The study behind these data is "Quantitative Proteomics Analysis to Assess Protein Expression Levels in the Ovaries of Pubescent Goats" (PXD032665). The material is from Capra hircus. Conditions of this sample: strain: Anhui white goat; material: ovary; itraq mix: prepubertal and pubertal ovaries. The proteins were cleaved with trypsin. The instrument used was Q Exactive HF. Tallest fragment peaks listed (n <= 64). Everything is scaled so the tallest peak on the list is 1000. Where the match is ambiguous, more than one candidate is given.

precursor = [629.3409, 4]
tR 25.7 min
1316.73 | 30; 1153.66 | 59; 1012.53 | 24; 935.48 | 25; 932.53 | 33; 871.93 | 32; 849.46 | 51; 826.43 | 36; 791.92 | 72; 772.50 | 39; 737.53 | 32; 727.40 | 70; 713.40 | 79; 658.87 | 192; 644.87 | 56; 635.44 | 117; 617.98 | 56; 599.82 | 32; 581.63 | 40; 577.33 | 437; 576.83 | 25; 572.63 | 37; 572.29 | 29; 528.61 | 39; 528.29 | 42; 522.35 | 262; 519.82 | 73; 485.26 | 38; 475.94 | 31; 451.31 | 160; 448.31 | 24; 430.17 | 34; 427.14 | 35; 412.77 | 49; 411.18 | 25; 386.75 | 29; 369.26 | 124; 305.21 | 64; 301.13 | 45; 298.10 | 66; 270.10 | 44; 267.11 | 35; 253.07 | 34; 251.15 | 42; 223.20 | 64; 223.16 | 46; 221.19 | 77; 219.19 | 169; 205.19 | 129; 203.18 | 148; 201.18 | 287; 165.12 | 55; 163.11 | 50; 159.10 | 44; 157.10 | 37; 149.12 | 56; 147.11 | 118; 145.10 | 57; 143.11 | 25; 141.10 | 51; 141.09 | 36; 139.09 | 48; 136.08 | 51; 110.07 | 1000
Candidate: [+304.2054]-K[+304.2054]SVDDYHEC[+57.0215]HLAK[+304.2054] (99%)
PTMs: an iTRAQ 8-plex tag on the N-terminus, an iTRAQ 8-plex tag on K1, carbamidomethylation on C9 and an iTRAQ 8-plex tag on K13 | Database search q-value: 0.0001 | Residues the ladder does not order: V3-D4
Peaks accounted for: {"Imm-H": 110.07, "Imm-Y": 136.08, "internal-HL-CO": 223.16, "internal-HL": 251.15, "internal-HE": 267.11, "internal-C[+57.0215]H-CO": 270.10, "internal-C[+57.0215]H": 298.10, "internal-YH": 301.13, "tag ion": 305.21, "b1 2+": 369.26, "y4 2+": 386.75, "internal-C[+57.0215]HL": 411.18, "b2 2+": 412.77, "internal-HEC[+57.0215]": 427.14, "internal-YHE": 430.17, "y1": 451.31, "b7 3+": 485.26, "b4 2+": 519.82, "y2": 522.35, "b5 2+": 577.33, "b9 3+": 581.63, "y7 2+": 599.82, "y3": 635.44, "b6 2+": 658.87, "b7 2+": 727.40, "y4": 772.50, "b8 2+": 791.92, "b9 2+": 871.93, "y5": 932.53, "b5": 1153.66, "b6": 1316.73}